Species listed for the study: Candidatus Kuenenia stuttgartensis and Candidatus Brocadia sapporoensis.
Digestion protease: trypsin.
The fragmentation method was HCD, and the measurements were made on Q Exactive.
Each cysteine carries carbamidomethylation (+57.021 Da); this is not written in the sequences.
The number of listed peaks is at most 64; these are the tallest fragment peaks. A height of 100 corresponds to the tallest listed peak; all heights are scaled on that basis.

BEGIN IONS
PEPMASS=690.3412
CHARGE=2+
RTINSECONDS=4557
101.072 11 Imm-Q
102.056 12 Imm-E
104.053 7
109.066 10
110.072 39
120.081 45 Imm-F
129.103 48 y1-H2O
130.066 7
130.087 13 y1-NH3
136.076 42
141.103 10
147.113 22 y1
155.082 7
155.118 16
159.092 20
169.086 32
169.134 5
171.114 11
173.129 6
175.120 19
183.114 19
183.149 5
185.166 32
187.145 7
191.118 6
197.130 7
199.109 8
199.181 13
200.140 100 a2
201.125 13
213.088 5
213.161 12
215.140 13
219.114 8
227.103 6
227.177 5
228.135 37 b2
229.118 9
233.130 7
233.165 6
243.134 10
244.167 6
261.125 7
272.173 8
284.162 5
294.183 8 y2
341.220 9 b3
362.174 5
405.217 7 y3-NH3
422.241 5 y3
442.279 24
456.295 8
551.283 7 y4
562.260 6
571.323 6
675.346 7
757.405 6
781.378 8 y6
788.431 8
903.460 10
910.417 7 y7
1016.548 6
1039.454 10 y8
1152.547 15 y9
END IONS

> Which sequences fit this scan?
NILEETEEQFK (0.99)

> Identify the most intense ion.
The signal at m/z 200.140 is annotated a2: the first 2 residues (NI), charge 1+, minus CO.